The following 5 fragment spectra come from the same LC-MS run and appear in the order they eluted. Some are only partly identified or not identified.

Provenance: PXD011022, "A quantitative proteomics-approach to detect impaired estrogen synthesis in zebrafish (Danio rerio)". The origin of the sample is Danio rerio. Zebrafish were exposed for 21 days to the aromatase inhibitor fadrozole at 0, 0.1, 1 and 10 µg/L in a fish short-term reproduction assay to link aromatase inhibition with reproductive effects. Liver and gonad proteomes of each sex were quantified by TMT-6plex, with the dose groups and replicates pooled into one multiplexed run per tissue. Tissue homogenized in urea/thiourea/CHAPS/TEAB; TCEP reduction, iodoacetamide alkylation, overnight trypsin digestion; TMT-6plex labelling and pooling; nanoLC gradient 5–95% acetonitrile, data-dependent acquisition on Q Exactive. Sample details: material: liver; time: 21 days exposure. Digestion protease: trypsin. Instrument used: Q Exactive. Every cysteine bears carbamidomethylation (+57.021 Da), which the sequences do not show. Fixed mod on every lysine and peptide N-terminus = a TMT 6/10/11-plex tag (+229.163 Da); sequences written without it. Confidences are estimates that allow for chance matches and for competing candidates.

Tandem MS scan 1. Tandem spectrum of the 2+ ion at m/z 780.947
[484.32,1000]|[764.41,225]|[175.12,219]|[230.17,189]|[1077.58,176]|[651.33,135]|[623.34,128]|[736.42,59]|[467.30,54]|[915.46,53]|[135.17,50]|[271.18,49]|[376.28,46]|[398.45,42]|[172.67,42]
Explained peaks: [(175.12, "y1"), (484.32, "y4"), (651.33, "b5"), (764.41, "b6"), (1077.58, "b9"), (271.18, "y2-NH3"), (467.30, "y4-NH3"), (623.34, "a5"), (736.42, "a6"), (230.17, "whole tag")]
Peptide call: SGGGYIVVDPVLR
Match probability: 0.90
Competing matches: none
Chemical formula: C68[13C]4H118N17[15N]O20
Protein: Glycogen debranching enzyme isoform X2 (agla, A0AC58H2E3)
Location: 102-114
Order not fixed by the main ion series: S1-Y5, V7-D9, P10-L12

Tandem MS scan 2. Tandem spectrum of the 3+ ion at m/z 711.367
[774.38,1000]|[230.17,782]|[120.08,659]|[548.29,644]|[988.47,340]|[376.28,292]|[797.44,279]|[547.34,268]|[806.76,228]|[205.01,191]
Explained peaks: [(376.28, "y1"), (547.34, "y3"), (797.44, "y5"), (548.29, "b4"), (774.38, "b6"), (988.47, "b8"), (120.08, "F immonium"), (230.17, "whole tag")]
Peptide call: GSSSPEVDFSLSYGNK
Match probability: 0.90
Competing matches: none
Chemical formula: C88[13C]8H148N20[15N]2O32
Protein: Mucin 13b, cell surface-associated (muc13b, E7F116)
Location: 397-412
Order not fixed by the main ion series: G1-S4, P5-E6, V7-D8, F9-L11, S12-Y13, G14-N15

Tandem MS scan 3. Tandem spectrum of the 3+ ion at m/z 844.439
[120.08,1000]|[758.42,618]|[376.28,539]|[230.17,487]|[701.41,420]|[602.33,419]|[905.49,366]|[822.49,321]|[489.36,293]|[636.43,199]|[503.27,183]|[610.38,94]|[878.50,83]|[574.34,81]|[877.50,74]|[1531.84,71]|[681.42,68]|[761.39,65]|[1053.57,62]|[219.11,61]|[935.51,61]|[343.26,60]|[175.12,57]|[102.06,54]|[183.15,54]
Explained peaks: [(376.28, "y1"), (489.36, "y2"), (636.43, "y3"), (822.49, "y5"), (503.27, "b3"), (602.33, "b4"), (701.41, "b5"), (758.42, "b6"), (905.49, "b7"), (574.34, "a4"), (877.50, "a7"), (219.11, "internal FA"), (102.06, "E immonium"), (120.08, "F immonium"), (230.17, "whole tag"), (878.50, "a7 13C")]
Peptide call: DASVVGFFADGGSAAQGEFLK
Match probability: 0.90
Competing matches: none
Chemical formula: C109[13C]8H177N25[15N]2O35
Protein: Protein disulfide-isomerase (pdia3, A0A8M1NXI0)
Location: 143-163
Order not fixed by the main ion series: D1-S3, F8-Q16, G17-E18

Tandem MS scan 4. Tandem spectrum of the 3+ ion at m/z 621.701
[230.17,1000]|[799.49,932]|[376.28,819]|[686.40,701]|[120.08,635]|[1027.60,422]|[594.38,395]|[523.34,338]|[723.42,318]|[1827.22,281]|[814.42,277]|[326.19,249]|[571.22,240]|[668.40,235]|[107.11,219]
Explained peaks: [(376.28, "y1"), (523.34, "y2"), (594.38, "y3"), (723.42, "y4"), (686.40, "b4"), (799.49, "b5"), (1027.60, "b7"), (668.40, "b4-H2O"), (120.08, "F immonium"), (230.17, "whole tag")]
Peptide call: LNQTLVEIEAFK
Match probability: 0.99
Competing matches: none
Chemical formula: C80[13C]8H145N17[15N]2O24
Protein: Maleylacetoacetate isomerase (gstz1, Q6DGL3)
Location: 193-204
Order not fixed by the main ion series: L1-T4, V6-E7

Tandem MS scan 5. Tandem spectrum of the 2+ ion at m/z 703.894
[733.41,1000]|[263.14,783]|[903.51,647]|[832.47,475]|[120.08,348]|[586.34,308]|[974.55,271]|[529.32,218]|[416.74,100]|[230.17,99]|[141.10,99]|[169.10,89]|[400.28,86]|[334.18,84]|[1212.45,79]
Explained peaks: [(733.41, "y7"), (832.47, "b6"), (230.17, "whole tag")]
Peptide call: TETLTGLVMGR
Match probability: 0.60
Competing matches: none